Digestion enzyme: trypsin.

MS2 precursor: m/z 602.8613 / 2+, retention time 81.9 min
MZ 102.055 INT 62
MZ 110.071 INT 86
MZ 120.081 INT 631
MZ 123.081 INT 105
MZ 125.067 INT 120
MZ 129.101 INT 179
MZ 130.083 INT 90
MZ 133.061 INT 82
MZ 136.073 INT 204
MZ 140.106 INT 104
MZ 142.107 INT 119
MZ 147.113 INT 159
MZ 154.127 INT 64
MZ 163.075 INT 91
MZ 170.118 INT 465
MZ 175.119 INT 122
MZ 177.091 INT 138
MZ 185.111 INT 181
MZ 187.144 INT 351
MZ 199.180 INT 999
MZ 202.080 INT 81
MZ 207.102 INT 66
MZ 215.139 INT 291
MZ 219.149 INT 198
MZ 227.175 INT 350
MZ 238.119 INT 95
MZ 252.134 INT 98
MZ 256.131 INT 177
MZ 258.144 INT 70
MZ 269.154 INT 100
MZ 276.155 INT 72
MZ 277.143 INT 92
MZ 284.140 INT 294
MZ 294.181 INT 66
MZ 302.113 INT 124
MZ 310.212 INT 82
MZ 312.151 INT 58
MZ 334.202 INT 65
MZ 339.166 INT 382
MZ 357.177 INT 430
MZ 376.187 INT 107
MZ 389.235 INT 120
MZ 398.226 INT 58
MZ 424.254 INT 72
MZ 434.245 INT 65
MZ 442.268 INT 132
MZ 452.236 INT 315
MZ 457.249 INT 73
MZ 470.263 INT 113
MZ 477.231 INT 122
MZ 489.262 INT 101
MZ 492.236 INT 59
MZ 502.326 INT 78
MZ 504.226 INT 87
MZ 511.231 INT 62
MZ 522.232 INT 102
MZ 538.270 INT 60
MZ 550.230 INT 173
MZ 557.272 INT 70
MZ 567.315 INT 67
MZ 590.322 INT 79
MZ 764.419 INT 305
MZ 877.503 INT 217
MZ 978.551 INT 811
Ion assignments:
y1	147.11
y2	276.16
y3	389.24
y4	502.33
y6	764.42
y7	877.50
y8	978.55
b2	227.18
y1-H2O	129.10
y2-H2O	258.14
b3-H2O	310.21
a2	199.18
internal-LFD	376.19
internal-TLFD	477.23
immonium E	102.06
immonium F	120.08
Likeliest peptide: IITLFDILEK (0.99)
Mods: none | Precursor mass error: -2.8 ppm | Intensity explained: 40% | Bond coverage: 7 of 9 | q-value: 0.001 | Precursor neutral mass: 1203.708 Da